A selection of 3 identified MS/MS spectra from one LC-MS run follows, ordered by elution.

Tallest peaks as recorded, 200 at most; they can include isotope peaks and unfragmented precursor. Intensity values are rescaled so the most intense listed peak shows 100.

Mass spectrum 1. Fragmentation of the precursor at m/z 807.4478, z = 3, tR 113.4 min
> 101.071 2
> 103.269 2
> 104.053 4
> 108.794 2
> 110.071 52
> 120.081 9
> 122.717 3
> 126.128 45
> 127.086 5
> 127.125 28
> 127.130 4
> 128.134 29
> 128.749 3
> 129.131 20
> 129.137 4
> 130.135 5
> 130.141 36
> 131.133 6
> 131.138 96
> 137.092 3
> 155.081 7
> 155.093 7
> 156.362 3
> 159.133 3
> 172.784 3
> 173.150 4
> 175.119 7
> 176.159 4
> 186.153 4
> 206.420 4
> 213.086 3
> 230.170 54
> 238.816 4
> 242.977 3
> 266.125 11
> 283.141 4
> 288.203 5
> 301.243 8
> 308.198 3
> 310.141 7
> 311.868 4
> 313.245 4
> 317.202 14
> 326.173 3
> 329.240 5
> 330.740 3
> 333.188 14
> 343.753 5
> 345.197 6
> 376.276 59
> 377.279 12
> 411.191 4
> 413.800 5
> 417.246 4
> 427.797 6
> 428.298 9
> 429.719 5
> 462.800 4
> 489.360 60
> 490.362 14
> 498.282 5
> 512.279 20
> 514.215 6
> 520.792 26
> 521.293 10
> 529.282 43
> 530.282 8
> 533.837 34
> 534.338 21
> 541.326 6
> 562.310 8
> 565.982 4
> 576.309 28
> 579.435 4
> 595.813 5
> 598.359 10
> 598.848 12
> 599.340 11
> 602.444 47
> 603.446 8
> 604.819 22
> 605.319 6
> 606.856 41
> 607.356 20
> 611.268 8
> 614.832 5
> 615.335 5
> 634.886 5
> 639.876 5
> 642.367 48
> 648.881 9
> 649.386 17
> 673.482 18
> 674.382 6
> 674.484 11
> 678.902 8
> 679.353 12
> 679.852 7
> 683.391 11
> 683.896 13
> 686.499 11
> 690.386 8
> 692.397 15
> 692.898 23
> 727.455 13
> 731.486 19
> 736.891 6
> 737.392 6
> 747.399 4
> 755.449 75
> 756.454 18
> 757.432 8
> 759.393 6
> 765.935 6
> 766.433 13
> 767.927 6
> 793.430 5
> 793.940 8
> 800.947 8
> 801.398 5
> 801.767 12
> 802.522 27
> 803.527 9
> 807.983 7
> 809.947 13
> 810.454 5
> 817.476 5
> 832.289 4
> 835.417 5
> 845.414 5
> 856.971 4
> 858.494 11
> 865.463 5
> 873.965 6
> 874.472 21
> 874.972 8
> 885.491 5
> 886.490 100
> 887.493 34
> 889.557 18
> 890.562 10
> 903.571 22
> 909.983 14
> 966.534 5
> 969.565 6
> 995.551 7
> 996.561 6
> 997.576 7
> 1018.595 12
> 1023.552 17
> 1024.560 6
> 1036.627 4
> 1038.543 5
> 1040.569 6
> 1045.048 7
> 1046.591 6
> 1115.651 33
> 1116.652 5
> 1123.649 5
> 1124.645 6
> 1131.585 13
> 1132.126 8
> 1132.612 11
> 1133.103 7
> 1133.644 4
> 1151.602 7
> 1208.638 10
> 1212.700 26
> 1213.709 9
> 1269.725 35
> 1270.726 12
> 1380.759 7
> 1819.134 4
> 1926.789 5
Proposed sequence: (tmt)-SPDLLMHQGPPDTAEIIK(tmt) 99%
Calculated mass: 2419.3187 Da
Error: +1.2 ppm
Share of listed intensity explained: 64%
Cleavages seen: 16 of 17
Identified fragments:
- b6, 886.490
- reporter ion, 131.138
- b5, 755.449
- y2, 489.360
- y1, 376.276
- cleaved tag, 230.170
- imm. H, 110.071
- b4, 642.367
- y3, 602.444
- reporter ion, 126.128
- b3, 529.282
- y9 2+, 606.856
- reporter ion, 130.141
- y10, 1269.725
- b6 isotope, 887.493
- y8, 1115.651
- reporter ion, 128.134
- b8 2+, 576.309
- reporter ion, 127.125
- y5, 802.522
- y9, 1212.700
- y6, 903.571
- b9 2+, 604.819
- b7 2+, 512.279
- y9 2+ isotope, 607.356
- reporter ion, 129.131
- y4, 731.486
- b5 isotope, 756.454
- b7, 1023.552
- y2 isotope, 490.362
- b1, 317.202
- a5, 727.455
- prec-NH3 3+, 801.767
- y10 isotope, 1270.726
- y1 isotope, 377.279
- y7, 1018.595
- a6, 858.494
- internal HQ, 266.125
- b9, 1208.638
- y9 isotope, 1213.709
- y5 isotope, 803.527
- y3 isotope, 603.446
- y11-H2O 2+, 690.386
- internal PPDTAE, 611.268
- b3 isotope, 530.282
- b8, 1151.602
- y11-NH3, 1380.759
- a7, 995.551
- internal GP, 155.081
- internal PPD, 310.141
- b7 isotope, 1024.560
- reporter ion, 131.133
- internal PDTAE, 514.215
- b9 2+ isotope, 605.319
- y12 2+, 767.927
- a7 isotope, 996.561
- b13-NH3 2+, 801.398
- reporter ion, 130.135
- b9-H2O 2+, 595.813
- y8 isotope, 1116.652
- internal GP-CO, 127.086
- imm. M, 104.053
- internal QGP, 283.141
- internal PPDT, 411.191
- reporter ion, 127.130
- reporter ion, 129.137
- internal PDL, 326.173
- internal PD, 213.086
- imm. Q, 101.071
Likely interfering peptide: (tmt)-VK(tmt)PAPDETSFSEALLK(tmt) (3+), giving y4 673.482, b2 686.499, y6 889.557, y7 1036.627, y8 1123.649

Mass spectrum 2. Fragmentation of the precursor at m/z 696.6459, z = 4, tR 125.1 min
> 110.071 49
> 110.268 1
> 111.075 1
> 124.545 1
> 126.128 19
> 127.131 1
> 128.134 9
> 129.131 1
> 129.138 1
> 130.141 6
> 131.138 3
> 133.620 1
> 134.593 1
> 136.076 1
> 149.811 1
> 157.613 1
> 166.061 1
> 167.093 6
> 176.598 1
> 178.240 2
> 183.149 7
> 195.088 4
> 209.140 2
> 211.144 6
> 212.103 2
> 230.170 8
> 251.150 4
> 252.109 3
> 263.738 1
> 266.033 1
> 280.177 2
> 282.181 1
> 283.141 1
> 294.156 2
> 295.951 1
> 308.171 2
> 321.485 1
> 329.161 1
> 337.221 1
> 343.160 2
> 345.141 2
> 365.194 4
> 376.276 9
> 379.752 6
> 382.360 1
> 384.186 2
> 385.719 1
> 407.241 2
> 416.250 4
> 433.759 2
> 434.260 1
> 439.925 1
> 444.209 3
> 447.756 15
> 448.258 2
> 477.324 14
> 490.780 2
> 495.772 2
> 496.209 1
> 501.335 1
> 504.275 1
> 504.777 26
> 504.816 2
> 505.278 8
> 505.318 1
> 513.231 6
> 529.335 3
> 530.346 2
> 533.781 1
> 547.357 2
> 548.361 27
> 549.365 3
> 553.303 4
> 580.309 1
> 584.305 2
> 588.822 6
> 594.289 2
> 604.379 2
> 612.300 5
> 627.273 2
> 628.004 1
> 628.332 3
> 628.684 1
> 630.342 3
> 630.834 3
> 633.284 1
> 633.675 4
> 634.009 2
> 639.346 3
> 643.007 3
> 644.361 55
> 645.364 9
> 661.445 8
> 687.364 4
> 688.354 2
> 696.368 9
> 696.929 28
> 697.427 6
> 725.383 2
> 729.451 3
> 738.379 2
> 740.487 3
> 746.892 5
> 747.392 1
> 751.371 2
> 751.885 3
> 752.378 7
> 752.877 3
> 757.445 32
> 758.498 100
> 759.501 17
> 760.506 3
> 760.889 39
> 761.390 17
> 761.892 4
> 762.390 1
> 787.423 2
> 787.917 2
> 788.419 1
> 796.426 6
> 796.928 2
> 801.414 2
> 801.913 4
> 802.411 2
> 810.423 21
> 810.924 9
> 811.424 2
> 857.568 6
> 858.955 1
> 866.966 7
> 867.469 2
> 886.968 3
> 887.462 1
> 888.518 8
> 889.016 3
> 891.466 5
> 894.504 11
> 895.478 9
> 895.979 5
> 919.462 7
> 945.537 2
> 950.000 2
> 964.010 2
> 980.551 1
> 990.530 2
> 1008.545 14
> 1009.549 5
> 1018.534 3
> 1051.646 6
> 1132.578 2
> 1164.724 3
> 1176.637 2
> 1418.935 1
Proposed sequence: (tmt)-WIDIHNPATNEVIGHVPLATK(tmt) 99%
Calculated mass: 2782.5536 Da
Error: +0.3 ppm
Share of listed intensity explained: 83%
Cleavages seen: 19 of 20
Identified fragments:
- y5, 758.498
- b3, 644.361
- imm. H, 110.071
- b11 2+, 760.889
- b4, 757.445
- y3, 548.361
- b6 2+, 504.777
- b12 2+, 810.423
- reporter ion, 126.128
- y5 isotope, 759.501
- b11 2+ isotope, 761.390
- b5 2+, 447.756
- b6, 1008.545
- y2, 477.324
- b5, 894.504
- b14 2+, 895.478
- reporter ion, 128.134
- y1, 376.276
- b3 isotope, 645.364
- b12 2+ isotope, 810.924
- y4, 661.445
- cleaved tag, 230.170
- b6 2+ isotope, 505.278
- y15 2+, 888.518
- b11-NH3 2+, 752.378
- b13 2+, 866.966
- internal PL-CO, 183.149
- y5 2+, 379.752
- y8, 1051.646
- b8 2+, 588.822
- internal PATNE, 513.231
- reporter ion, 130.141
- y6, 857.568
- internal GH-CO, 167.093
- internal PL, 211.144
- b14 2+ isotope, 895.979
- internal PATNEV, 612.300
- b6 isotope, 1009.549
- b1, 416.250
- b10-H2O 2+, 687.364
- internal GH, 195.088
- b12-NH3 2+, 801.913
- b11 2+ 2nd isotope, 761.892
- internal IH, 251.150
- internal IHN, 365.194
- b7 2+, 553.303
- b9-H2O 2+, 630.342
- b2, 529.335
- internal HN, 252.109
- b11-NH3 2+ isotope, 752.877
- b9 2+, 639.346
- a4, 729.451
- y15 2+ isotope, 889.016
- y3 isotope, 549.365
- b14-NH3 2+, 886.968
- b11-H2O 2+, 751.885
- reporter ion, 131.138
- internal TNEV, 444.209
- y5-H2O, 740.487
- b9-NH3 2+, 630.834
- y9, 1164.724
- y5 2nd isotope, 760.506
- b15 3+, 643.007
- b15 2+, 964.010
- internal TNE, 345.141
- internal GHV, 294.156
- internal IGH, 308.171
- b5 2+ isotope, 448.258
- b12 2+ 2nd isotope, 811.424
- internal VIGH, 407.241
- b6-H2O, 990.530
- y3-H2O, 530.346
- y16 2+, 945.537
- b13 2+ isotope, 867.469
- b12-H2O 2+, 801.414
- internal NEV, 343.160
- b6-H2O 2+, 495.772
- b8, 1176.637
- b12-NH3 2+ isotope, 802.411
- internal NP, 212.103
- internal NPAT, 384.186
- internal PLA, 282.181
- internal NPA, 283.141
- b11 2+ 3rd isotope, 762.390
- a6, 980.551
- b14-NH3 2+ isotope, 887.462
- reporter ion, 127.131
- a2, 501.335
- b8-NH3 2+, 580.309
- imm. H isotope, 111.075
- reporter ion, 129.131
- reporter ion, 129.138

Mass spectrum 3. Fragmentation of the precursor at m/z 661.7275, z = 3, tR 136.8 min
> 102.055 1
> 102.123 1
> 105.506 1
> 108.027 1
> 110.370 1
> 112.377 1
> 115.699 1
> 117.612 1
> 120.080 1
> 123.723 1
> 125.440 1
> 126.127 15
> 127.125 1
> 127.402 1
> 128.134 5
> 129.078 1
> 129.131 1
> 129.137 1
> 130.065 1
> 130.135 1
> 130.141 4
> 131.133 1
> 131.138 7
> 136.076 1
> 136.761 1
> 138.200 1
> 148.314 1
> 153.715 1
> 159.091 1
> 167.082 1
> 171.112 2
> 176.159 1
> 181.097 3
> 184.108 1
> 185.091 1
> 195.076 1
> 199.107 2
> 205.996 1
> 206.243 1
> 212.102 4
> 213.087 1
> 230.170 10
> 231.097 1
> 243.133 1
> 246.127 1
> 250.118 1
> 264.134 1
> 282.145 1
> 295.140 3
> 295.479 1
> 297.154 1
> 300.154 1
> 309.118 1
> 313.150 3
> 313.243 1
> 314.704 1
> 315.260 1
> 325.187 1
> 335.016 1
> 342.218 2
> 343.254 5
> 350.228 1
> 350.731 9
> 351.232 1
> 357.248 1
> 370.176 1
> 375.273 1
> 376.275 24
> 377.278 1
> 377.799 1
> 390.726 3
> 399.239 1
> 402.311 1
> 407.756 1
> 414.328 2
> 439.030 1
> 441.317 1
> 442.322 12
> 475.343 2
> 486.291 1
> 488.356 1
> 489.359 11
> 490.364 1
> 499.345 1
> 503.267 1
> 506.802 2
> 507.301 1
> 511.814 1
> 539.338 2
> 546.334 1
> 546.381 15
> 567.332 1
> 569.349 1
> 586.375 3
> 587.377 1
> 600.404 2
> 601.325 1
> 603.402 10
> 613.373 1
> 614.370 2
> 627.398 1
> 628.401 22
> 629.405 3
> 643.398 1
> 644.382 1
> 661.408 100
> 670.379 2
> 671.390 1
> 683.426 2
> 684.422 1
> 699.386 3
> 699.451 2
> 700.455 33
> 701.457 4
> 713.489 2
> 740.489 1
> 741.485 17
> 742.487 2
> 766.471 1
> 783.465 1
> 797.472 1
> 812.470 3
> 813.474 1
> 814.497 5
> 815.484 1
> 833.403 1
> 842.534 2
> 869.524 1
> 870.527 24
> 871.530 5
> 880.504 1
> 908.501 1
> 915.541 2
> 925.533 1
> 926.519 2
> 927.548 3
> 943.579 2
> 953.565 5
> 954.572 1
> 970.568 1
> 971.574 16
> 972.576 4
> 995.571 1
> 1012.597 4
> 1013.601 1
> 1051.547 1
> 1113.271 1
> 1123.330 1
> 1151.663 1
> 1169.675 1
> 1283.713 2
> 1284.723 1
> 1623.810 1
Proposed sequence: (tmt)-LVWIETPTNPNLK(tmt) 99%
Calculated mass: 1982.1606 Da
Error: +0.0 ppm
Share of listed intensity explained: 63%
Cleavages seen: 12 of 12
Identified fragments:
- y4, 700.455
- y1, 376.275
- b5, 870.527
- b3, 628.401
- b4, 741.485
- b6, 971.574
- reporter ion, 126.127
- b2, 442.322
- y2, 489.359
- y3, 603.402
- cleaved tag, 230.170
- y4 2+, 350.731
- reporter ion, 131.138
- b1, 343.254
- reporter ion, 128.134
- y5, 814.497
- b6-H2O, 953.565
- b5 isotope, 871.530
- reporter ion, 130.141
- y4 isotope, 701.457
- y7, 1012.597
- internal NP, 212.102
- b6 isotope, 972.576
- internal PTN-H2O, 295.140
- internal PTN, 313.150
- y3-NH3, 586.375
- b3 isotope, 629.405
- internal TP-H2O, 181.097
- a6, 943.579
- y4-NH3 2+, 342.218
- b9, 1283.713
- internal TP-CO, 171.112
- b4 isotope, 742.487
- y6, 915.541
- a5, 842.534
- y7 2+, 506.802
- y4-NH3, 683.426
- internal TP, 199.107
- a3, 600.404
- a4, 713.489
- a2, 414.328
- b8, 1169.675
- a1, 315.260
- imm. E, 102.055
- b8-H2O, 1151.663
- y1 isotope, 377.278
- reporter ion, 129.131
- reporter ion, 127.125
- y5-NH3 2+, 399.239
- internal ET-H2O, 213.087
- internal TPT-H2O, 282.145
- y4 2+ isotope, 351.232
- y7-NH3, 995.571
- internal PNL, 325.187
- b9 isotope, 1284.723
- y7 isotope, 1013.601
- reporter ion, 130.135
- b6-H2O isotope, 954.572
- y2 isotope, 490.364
- y5-NH3, 797.472
- internal IE, 243.133
- y3-NH3 isotope, 587.377
- internal NP-CO, 184.108
- y5 2+, 407.756
- imm. W, 159.091
- internal TPT, 300.154
- y7 2+ isotope, 507.301
- internal ET, 231.097
- reporter ion, 131.133
- reporter ion, 129.137

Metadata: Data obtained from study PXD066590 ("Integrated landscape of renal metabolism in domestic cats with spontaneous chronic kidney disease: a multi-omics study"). Organism of origin: Felis catus. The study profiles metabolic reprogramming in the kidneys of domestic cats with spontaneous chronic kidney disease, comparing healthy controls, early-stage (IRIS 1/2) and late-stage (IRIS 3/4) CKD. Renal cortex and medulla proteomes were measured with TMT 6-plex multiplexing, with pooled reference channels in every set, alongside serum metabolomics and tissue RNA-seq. Experimental condition: material: kidney medulla. Enzyme: trypsin. Spectrometer: Orbitrap Fusion Lumos.